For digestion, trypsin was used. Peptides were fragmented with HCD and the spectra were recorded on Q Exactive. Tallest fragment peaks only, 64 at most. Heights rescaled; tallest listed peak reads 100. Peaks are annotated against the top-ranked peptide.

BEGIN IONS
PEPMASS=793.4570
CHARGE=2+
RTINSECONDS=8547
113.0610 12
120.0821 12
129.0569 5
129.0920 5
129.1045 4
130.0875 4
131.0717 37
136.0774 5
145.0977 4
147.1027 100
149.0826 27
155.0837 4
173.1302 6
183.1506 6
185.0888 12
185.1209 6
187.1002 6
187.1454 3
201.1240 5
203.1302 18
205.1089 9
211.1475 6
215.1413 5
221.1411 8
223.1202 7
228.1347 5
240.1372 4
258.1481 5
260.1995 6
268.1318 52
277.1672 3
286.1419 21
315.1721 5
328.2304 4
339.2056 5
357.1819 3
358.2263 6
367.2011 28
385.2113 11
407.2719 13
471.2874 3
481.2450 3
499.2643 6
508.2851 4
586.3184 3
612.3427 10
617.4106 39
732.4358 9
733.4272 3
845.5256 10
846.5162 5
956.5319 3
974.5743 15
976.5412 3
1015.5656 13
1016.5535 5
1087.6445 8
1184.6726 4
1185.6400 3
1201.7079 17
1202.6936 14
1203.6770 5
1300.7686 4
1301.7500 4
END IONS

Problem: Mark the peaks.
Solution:
260.1995: y2+ +LK
407.2719: y3+ +F
617.4106: y5+ +PI
732.4358: y6+ +D
845.5256: y7+ +L
974.5743: y8+ +E
1087.6445: y9+ +L
1201.7079: y10+ +N
1300.7686: y11+ +V
286.1419: b3+ +[+42.0106]-AAT
385.2113: b4+ +V
499.2643: b5+ +N
612.3427: b6+ +L
129.1045: y1-H2O+
130.0875: y1-NH3+
1184.6726: y10-NH3+
268.1318: b3-H2O+
367.2011: b4-H2O+
481.2450: b5-H2O+
258.1481: a3+
315.1721: internal-TVN
357.1819: internal-NLE
120.0821: Imm-F

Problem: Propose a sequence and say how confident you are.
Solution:
1. [+42.0106]-AATVNLELDPIFLK (secure, 99%)

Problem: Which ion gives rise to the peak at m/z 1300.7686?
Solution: It is y11+ at m/z 1300.7686: the last 11 residues (VNLELDPIFLK), charge 1+.

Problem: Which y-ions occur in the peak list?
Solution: y2, y3, y5, y6, y7, y8, y9, y10 and y11.